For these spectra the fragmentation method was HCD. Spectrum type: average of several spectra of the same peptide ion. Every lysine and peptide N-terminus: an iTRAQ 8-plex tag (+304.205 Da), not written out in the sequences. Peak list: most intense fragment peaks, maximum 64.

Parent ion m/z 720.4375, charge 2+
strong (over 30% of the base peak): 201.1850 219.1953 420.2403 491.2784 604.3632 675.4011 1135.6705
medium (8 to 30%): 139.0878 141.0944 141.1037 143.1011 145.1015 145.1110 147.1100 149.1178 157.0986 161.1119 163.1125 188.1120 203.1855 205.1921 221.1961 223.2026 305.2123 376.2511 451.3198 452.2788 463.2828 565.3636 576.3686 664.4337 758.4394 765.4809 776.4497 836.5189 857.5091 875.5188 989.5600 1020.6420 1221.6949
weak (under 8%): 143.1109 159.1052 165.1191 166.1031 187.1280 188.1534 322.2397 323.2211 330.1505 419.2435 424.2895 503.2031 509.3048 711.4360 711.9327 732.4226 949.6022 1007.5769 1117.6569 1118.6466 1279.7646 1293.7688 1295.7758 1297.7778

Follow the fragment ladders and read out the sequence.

Precursor record: m/z 720.4375 | charge 2+ | neutral mass 1438.860 Da.

The y series is read from the C-terminus and starts from water plus a proton (19.018):
y1 451.3198: +432.3020 = K(+304.21)
y2 565.3636: +114.0438 = N
y3 664.4337: +99.0701 = V
y4 765.4809: +101.0472 = T
y5 836.5189: +71.0380 = A
y6 949.6022: +113.0833 = L/I
y7 1020.6420: +71.0398 = A
Whole peptide (MH+) minus the last y ion: 419.23 = D with the terminal +304.21

b series, N-terminal residue first, counted from a proton (1.007):
b1 420.2403: +419.2330 = D with the terminal +304.21
b2 491.2784: +71.0381 = A
b3 604.3632: +113.0848 = L/I
b4 675.4011: +71.0379 = A
b5 776.4497: +101.0486 = T
b6 875.5188: +99.0691 = V
b7 989.5600: +114.0412 = N
Subtract the last b ion from the whole peptide (MH+, less water): 432.30 = K(+304.21)

Peptide: DAIATVNK | calculated mass: 1438.861 Da. These steps cannot tell L from I.

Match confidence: secure
Peak assignments:
305.2123 → cleaved tag
420.2403 → b1
451.3198 → y1
463.2828 → a2
491.2784 → b2
565.3636 → y2
576.3686 → a3
604.3632 → b3
664.4337 → y3
675.4011 → b4
711.4360 → parent-H2O^2
711.9327 → parent-NH3^2
758.4394 → b5-H2O
765.4809 → y4
776.4497 → b5
836.5189 → y5
857.5091 → b6-H2O
875.5188 → b6
949.6022 → y6
989.5600 → b7
1020.6420 → y7